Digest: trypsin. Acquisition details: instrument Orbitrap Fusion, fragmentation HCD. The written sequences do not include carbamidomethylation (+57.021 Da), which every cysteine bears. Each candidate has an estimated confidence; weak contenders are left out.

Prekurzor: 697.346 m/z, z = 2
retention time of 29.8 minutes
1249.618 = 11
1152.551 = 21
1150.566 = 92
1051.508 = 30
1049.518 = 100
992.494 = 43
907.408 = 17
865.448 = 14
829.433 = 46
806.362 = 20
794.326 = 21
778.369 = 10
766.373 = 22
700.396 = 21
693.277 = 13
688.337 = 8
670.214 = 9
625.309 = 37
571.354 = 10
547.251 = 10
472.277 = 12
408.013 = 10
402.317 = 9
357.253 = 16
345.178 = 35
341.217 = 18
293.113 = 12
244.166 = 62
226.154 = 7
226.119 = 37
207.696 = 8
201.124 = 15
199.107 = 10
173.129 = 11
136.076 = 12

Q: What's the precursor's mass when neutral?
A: 1392.677 Da, from (m/z − 1.00728) × 2.

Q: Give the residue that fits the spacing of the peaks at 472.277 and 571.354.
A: The distance between the peaks is 99.077, which fits the residue mass of valine (V), 99.068.

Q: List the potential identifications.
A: GSVTGYEEVN(+0.98)IPK - 99%

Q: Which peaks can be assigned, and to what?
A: 136.076 -> imm. Y | 173.129 -> VT-CO internal | 201.124 -> VT internal | 226.119 -> b3-H2O | 226.154 -> y2-H2O | 244.166 -> y2 | 293.113 -> YE internal | 345.178 -> b4 | 357.253 -> y3 | 472.277 -> y4 | 547.251 -> b6-H2O | 571.354 -> y5 | 688.337 -> p-H2O++ | 700.396 -> y6 | 829.433 -> y7 | 992.494 -> y8 | 1049.518 -> y9 | 1150.566 -> y10 | 1249.618 -> y11

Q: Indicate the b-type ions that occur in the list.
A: b4.